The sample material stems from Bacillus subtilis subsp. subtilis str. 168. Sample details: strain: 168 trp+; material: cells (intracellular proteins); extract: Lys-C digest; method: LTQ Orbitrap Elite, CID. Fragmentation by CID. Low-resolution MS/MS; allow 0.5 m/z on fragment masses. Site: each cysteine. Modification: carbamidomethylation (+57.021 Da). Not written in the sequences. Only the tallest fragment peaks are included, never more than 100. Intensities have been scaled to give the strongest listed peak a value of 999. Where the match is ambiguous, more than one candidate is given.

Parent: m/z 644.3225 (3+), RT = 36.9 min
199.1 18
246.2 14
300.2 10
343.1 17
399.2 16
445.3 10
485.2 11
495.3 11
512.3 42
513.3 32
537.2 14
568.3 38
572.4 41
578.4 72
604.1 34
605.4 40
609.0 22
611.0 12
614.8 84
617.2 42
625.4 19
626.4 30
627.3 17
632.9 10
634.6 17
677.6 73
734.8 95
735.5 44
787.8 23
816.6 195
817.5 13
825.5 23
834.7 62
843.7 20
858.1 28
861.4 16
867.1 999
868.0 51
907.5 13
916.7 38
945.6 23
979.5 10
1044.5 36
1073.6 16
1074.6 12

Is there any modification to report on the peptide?
Yes, the peptide bears oxidation on M10.

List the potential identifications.
VVTYDFARLM[+15.9949]DGATEVK 99%

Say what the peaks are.
979.5	y9+
568.3	y10++ +R
677.6	y12++ +FA
734.8	y13++ +D
816.6	y14++ +Y
867.1	y15++ +T
916.7	y16++ +V
858.1	y15-H2O++

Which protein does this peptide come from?
Isocitrate dehydrogenase [NADP] (icd, P39126), residues 394 to 410.

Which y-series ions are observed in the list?
y9, y10, y12, y13, y14, y15 and y16.

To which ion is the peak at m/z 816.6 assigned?
The ion y14++ gives the peak at m/z 816.6; it corresponds to the last 14 residues (YDFARLMDGATEVK), charge 2+.